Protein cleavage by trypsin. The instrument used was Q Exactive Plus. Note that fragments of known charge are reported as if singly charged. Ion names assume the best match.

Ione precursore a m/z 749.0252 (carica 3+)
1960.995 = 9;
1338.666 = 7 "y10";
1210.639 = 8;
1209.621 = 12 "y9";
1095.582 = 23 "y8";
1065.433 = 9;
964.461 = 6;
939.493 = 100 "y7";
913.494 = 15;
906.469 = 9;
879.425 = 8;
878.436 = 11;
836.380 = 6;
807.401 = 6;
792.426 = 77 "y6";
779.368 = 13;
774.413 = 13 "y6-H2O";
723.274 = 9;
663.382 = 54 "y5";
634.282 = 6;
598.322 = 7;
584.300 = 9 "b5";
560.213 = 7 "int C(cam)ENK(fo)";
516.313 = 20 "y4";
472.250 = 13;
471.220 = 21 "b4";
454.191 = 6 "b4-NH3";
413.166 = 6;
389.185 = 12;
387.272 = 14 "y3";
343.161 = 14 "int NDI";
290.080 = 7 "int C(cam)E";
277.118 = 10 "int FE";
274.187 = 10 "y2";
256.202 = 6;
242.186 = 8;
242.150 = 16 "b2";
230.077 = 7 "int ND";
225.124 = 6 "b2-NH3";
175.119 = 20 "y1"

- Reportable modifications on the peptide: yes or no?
  Yes. Reportable: carbamidomethylation on C7 and formylation on K10.

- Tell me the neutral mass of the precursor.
  Mass (neutral) 2244.054 Da, computed as (m/z − 1.00728) × 3.

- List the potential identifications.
  IQNDIYC(cam)ENK(fo)FEFELVR (prob. 0.90)

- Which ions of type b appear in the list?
  b2, b4 and b5.

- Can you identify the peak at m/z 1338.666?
  The ion y10 accounts for m/z 1338.666: the last 10 residues (ENKFEFELVR), charge 1+.

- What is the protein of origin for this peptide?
  PKD domain containing protein (Fjoh_1123, A5FKW5), residues 924 to 940.

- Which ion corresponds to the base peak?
  For m/z 939.493, the assignment is y7: the last 7 residues (FEFELVR), charge 1+.